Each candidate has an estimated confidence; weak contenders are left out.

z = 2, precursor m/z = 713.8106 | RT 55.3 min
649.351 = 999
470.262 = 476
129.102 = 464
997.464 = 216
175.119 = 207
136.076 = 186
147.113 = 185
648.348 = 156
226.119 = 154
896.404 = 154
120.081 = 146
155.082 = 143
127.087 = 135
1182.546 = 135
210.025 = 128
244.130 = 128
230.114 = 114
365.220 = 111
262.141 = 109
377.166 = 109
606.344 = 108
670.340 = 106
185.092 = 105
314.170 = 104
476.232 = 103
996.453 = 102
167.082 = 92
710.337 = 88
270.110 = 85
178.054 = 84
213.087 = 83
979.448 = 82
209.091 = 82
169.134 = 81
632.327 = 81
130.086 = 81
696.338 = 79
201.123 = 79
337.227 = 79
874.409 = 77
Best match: GPDNFADAYVDDK (near certain)
Calculated mass: 1425.6048 Da
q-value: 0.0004
Neutral mass: 1425.607 Da
Order taken from the database: G1-P2, N4-F5, A6-D7, A8-Y9
Peak annotations: 120.081 [imm. F], 127.087 [a2], 129.102 [y1-H2O], 130.086 [y1-NH3], 136.076 [imm. Y], 147.113 [y1], 155.082 [b2], 244.130 [y2-H2O], 262.141 [y2], 270.110 [b3], 377.166 [y3], 476.232 [y4], 710.337 [y6], 896.404 [y8]

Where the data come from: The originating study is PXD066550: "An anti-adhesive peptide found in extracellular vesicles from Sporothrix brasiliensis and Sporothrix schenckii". Sample from Sporothrix sp. Digestion: trypsin. Instrument: Orbitrap Exploris 480, HCD.